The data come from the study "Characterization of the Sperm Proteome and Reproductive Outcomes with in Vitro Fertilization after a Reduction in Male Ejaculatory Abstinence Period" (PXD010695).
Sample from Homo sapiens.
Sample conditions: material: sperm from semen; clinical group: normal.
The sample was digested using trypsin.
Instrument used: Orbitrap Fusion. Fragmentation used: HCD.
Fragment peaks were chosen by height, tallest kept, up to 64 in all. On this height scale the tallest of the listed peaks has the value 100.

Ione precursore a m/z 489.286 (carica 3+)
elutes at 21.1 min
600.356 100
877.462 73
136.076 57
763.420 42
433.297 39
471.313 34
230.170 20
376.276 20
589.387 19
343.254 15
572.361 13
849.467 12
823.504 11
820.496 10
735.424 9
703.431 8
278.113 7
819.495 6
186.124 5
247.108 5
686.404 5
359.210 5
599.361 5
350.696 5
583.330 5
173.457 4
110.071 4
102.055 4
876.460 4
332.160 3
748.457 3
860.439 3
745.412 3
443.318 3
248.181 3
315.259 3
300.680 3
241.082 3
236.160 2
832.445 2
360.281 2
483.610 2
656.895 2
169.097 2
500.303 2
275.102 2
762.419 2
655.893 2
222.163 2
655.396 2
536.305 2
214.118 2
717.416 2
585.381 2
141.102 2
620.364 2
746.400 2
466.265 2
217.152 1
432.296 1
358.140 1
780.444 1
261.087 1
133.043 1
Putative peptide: (+229.16)-LQEYNVGGK(+229.16) - 0.99
Mods: a TMT 6/10/11-plex tag on the N-terminus and a TMT 6/10/11-plex tag on K9
Molecular formula: C60[13C]8H110N14[15N]2O19
Explained intensity: 82%
Bonds covered: 7 of 8
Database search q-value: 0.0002
Organism: Homo sapiens
Precursor neutral mass: 1464.836 Da
Order not shown by the fragments: V6-G7
Fragment assignments: b3 600.356, b5 877.462, imm. Y 136.076, b4 763.420, y2 433.297, b2 471.313, intact tag 230.170, y1 376.276, y4 589.387, b1 343.254, a3 572.361, y6-NH3 849.467, a4 735.424, y5 703.431, YN internal 278.113, NV-CO internal 186.124, y5-NH3 686.404, b3-NH3 583.330, imm. E 102.055, b5-NH3 860.439, b4-H2O 745.412, a2 443.318, a1 315.259, p-NH3+++ 483.610, NV internal 214.118, b4-NH3 746.400, y2++ 217.152